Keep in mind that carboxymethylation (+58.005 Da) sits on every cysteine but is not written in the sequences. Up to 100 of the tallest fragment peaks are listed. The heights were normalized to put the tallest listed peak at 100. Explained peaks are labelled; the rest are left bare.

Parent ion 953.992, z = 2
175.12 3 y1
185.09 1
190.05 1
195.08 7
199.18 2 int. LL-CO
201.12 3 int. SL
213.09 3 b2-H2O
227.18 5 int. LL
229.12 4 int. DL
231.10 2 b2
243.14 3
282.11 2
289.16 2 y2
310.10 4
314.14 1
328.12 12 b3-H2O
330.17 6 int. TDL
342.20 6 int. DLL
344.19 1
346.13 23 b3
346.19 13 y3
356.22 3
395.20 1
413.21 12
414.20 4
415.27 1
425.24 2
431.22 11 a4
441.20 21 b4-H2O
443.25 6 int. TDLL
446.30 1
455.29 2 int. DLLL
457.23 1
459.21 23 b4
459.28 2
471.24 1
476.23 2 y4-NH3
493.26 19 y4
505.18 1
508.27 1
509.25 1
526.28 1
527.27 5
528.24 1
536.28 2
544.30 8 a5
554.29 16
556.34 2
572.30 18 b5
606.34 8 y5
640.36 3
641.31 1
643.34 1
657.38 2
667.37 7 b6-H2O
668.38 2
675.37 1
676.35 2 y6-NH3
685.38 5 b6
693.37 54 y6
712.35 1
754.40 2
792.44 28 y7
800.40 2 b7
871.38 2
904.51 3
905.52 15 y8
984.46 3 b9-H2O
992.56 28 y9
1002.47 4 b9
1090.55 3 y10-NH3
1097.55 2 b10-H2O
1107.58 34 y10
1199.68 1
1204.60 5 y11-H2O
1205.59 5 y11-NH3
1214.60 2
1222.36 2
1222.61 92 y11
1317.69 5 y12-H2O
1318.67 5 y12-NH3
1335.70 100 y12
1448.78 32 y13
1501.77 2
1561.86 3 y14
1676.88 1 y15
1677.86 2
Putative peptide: ETDLLLDDSLVSLFGNR
Confidence in the match: 0.99
Could also be: nothing close
Calculated monoisotopic mass: 1905.9684 Da
Backbone bonds with an ion: 15 of 16
Protein: Peroxiredoxin-5 (PRDX5, A0A8D0VPF4)
Order not fixed by the main ion series: E1-T2

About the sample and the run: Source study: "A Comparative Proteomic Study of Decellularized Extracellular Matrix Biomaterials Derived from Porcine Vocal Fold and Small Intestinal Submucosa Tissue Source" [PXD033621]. Sample from Sus scrofa. The sample: material: vocal fold; treatment: decellularized. Peptides were generated by digestion with trypsin. The spectra were recorded on Orbitrap Fusion.